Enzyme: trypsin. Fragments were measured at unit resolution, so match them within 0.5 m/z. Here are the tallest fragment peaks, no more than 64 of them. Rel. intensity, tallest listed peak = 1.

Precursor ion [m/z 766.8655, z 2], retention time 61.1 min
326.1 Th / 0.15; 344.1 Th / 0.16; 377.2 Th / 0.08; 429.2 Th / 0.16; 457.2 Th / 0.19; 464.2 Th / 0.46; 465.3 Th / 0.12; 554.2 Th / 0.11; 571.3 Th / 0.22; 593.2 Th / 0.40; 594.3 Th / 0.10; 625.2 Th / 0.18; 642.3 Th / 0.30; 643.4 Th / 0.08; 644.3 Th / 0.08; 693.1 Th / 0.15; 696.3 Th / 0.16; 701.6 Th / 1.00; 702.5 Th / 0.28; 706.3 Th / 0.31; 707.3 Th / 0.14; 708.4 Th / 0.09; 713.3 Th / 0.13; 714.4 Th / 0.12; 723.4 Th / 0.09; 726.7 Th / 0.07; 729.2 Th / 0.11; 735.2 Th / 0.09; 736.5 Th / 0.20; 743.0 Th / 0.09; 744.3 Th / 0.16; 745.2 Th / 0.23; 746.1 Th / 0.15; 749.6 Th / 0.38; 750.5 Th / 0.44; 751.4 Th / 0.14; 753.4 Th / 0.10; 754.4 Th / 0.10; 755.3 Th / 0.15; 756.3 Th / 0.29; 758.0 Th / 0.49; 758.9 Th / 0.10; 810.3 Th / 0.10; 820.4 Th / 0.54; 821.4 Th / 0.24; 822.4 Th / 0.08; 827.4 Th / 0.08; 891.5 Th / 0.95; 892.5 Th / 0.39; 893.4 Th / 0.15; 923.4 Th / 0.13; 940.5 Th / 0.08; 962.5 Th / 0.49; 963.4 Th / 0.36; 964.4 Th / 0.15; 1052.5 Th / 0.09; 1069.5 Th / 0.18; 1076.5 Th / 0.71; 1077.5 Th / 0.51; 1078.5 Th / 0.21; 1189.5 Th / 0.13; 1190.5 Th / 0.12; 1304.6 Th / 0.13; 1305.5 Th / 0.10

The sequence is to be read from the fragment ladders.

Neutral mass 1531.716 Da (precursor m/z 766.8655, 2+).

y series, C-terminal residue first, counted from water plus a proton (19.018):
y(n) 377.2: +358.2 = a gap that this step does not resolve
y(n) 464.2: +87.0 = S
y(n) 593.2: +129.0 = E
y(n) 706.3: +113.1 = L/I
y(n) 820.4: +114.1 = N
y(n) 891.5: +71.1 = A
y(n) 962.5: +71.0 = A
y(n) 1076.5: +114.0 = N
y(n) 1189.5: +113.0 = L/I
y(n) 1304.6: +115.1 = D
End of the y ladder to MH+: 228.1 = perhaps D + L/I, or E + V, or M + P, or N + N (order unknown)

b series, reading in from the N-terminus, initial value a proton (1.007):
b(n) 344.1: +343.1 = a gap that this step does not resolve
b(n) 457.2: +113.1 = L/I
b(n) 571.3: +114.1 = N
b(n) 642.3: +71.0 = A
b(n) 713.3: +71.0 = A
b(n) 827.4: +114.1 = N
b(n) 940.5: +113.1 = L/I
b(n) 1069.5: +129.0 = E

Sequence with mass gaps: (228.1 Da)DLNAANLES(358.2 Da). L is written for L/I.

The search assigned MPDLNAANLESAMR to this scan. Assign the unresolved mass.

The gap of 228.1 is MP, calculated 228.093.
The gap of 358.2 is AMR, calculated 358.179.
Total: 1531.712 Da calculated, 1531.716 Da from the precursor.

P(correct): 95%
Fragment annotation:
m/z 326.1: b3-H2O
m/z 344.1: b3
m/z 377.2: y3
m/z 429.2: a4
m/z 457.2: b4
m/z 464.2: y4
m/z 465.3: y4 M+1
m/z 554.2: b5-NH3
m/z 571.3: b5
m/z 593.2: y5
m/z 594.3: y5 M+1
m/z 625.2: b6-NH3
m/z 642.3: b6
m/z 643.4: b6 M+1
m/z 696.3: b7-NH3
m/z 701.6: y13(2+)
m/z 706.3: y6
m/z 707.3: y6 M+1
m/z 713.3: b7
m/z 758.0: p-H2O(2+)
m/z 810.3: b8-NH3
m/z 820.4: y7
m/z 821.4: y7 M+1
m/z 827.4: b8
m/z 891.5: y8
m/z 892.5: y8 M+1
m/z 923.4: b9-NH3
m/z 940.5: b9
m/z 962.5: y9
m/z 963.4: y9 M+1
m/z 1052.5: b10-NH3
m/z 1069.5: b10
m/z 1076.5: y10
m/z 1077.5: y10 M+1
m/z 1189.5: y11
m/z 1190.5: y11 M+1
m/z 1304.6: y12
m/z 1305.5: y12 M+1